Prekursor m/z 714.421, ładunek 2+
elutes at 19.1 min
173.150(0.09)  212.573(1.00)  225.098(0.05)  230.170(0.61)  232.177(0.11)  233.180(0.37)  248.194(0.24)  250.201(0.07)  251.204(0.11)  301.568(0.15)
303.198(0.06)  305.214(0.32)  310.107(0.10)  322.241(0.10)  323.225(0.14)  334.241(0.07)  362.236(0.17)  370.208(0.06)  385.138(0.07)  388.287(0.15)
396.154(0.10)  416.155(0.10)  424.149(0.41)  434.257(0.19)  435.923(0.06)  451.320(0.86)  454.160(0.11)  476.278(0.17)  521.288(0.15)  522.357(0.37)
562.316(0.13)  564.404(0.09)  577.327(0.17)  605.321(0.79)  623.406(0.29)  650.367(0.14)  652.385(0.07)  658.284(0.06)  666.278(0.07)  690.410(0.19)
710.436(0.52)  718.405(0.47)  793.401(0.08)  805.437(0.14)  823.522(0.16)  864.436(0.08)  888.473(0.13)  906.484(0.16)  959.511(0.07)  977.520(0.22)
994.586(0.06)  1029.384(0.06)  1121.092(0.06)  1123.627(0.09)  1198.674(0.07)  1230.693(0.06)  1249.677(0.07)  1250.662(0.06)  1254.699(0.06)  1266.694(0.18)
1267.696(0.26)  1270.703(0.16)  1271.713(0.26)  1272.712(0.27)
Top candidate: [+304.2071]-GNEISTAK[+304.2071] [firm]
Elemental formula: C49[13C]14H108N12[15N]4O20
Theoretical neutral mass: 1426.8277 Da
Interpreted peaks:
173.150(0.09)(?)  212.573(1.00)(?)  225.098(0.05)(?)  230.170(0.61)(?)  232.177(0.11)(?)  233.180(0.37)(?)  248.194(0.24)(?)  250.201(0.07)(?)  251.204(0.11)(?)  301.568(0.15)(?)
303.198(0.06)(?)  305.214(0.32)(whole tag)  310.107(0.10)(?)  322.241(0.10)(?)  323.225(0.14)(?)  334.241(0.07)(a1)  362.236(0.17)(b1)  370.208(0.06)(?)  385.138(0.07)(?)  388.287(0.15)(?)
396.154(0.10)(?)  416.155(0.10)(?)  424.149(0.41)(?)  434.257(0.19)(?)  435.923(0.06)(?)  451.320(0.86)(y1)  454.160(0.11)(?)  476.278(0.17)(b2)  521.288(0.15)(?)  522.357(0.37)(y2)
562.316(0.13)(?)  564.404(0.09)(?)  577.327(0.17)(a3)  605.321(0.79)(b3)  623.406(0.29)(y3)  650.367(0.14)(?)  652.385(0.07)(?)  658.284(0.06)(?)  666.278(0.07)(?)  690.410(0.19)(a4)
710.436(0.52)(y4)  718.405(0.47)(b4)  793.401(0.08)(?)  805.437(0.14)(b5)  823.522(0.16)(y5)  864.436(0.08)(?)  888.473(0.13)(b6-H2O)  906.484(0.16)(b6)  959.511(0.07)(b7-H2O)  977.520(0.22)(b7)
994.586(0.06)(?)  1029.384(0.06)(?)  1121.092(0.06)(?)  1123.627(0.09)(?)  1198.674(0.07)(?)  1230.693(0.06)(?)  1249.677(0.07)(?)  1250.662(0.06)(?)  1254.699(0.06)(?)  1266.694(0.18)(?)
1267.696(0.26)(?)  1270.703(0.16)(?)  1271.713(0.26)(?)  1272.712(0.27)(?)
Probably co-isolated: [+304.2071]-EGAGSSALK[+304.2071]/2 at m/z 714.42, with 562.316 (b3), 564.404 (y2), 793.401 (b6), 864.436 (b7), 994.586 (y8)

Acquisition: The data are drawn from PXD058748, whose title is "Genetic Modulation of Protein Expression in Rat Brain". Sample: Rattus norvegicus. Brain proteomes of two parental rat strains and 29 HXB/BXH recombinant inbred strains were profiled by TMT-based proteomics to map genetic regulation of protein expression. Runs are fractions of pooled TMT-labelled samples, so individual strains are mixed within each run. Digestion of the proteins employed trypsin. Peptides were fragmented with HCD and the spectra were recorded on Orbitrap Fusion.